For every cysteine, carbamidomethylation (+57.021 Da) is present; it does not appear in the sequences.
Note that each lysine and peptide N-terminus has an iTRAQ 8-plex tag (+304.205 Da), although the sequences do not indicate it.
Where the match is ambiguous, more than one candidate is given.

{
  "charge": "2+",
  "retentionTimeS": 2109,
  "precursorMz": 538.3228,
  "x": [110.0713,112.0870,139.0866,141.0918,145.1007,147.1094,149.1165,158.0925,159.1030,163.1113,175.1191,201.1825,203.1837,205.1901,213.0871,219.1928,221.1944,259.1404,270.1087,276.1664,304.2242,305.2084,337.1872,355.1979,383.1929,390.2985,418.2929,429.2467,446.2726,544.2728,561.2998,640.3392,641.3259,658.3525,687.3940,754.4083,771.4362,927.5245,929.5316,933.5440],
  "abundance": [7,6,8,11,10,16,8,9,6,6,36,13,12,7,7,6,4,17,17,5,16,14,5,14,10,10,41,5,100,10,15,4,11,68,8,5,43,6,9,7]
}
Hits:
- LPDGLTR (confidence 95%)
PTMs: only the fixed ones | Theoretical neutral mass: 1074.6340 Da | Intensity explained: 62% | Cleavages seen: 6 of 6 | Residues the ladder does not order: none
Annotation:
| m/z | ion |
|---|---|
| 446.2726 | y4 |
| 658.3525 | y6 |
| 418.2929 | b1 |
| 175.1191 | y1 |
| 270.1087 | int. PDG |
| 259.1404 | y2-17 |
| 561.2998 | y5 |
| 641.3259 | y6-17 |
| 390.2985 | a1 |
| 383.1929 | int. PDGL |
| 544.2728 | y5-17 |
| 158.0925 | y1-17 |
| 687.3940 | b4 |
| 213.0871 | int. PD |
| 112.0870 | imm. R-17 |
| 429.2467 | y4-17 |
| 276.1664 | y2 |
| 640.3392 | y6-18 |

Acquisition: Material from Capra hircus was analysed. Recorded for this sample: strain: Anhui white goat; material: ovary; itraq mix: prepubertal and pubertal ovaries. Proteolytic enzyme: trypsin. MS/MS acquired on Q Exactive HF.